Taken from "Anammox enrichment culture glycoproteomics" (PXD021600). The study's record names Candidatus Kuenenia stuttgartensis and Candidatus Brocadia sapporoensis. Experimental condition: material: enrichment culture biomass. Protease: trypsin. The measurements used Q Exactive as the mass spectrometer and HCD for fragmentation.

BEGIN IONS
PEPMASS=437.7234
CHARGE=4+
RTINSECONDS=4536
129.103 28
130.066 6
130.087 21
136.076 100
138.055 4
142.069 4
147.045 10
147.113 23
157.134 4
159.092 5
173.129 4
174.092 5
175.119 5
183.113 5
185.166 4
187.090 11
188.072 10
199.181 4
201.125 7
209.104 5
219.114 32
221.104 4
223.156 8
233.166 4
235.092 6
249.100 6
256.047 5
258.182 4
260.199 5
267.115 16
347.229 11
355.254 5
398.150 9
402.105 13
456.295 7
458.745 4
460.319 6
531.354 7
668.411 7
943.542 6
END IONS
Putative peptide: YMMEHIFQHAISLK
Estimated confidence: 99%
Elemental formula: C80H122N20O20S2; Error: +3.4 ppm; Share of listed intensity explained: 60%; Bonds covered: 7 of 13; Measured neutral mass: 1746.864 Da
Fragment assignments: 136.076 = imm. Y; 129.103 = y1-18; 147.113 = y1; 130.087 = y1-17; 267.115 = a2; 347.229 = y3; 398.150 = int MEH; 201.125 = int IS; 531.354 = y5; 668.411 = y6; 943.542 = y8; 460.319 = y4; 260.199 = y2; 209.104 = int HA; 183.113 = int IS-18; 173.129 = int IS-28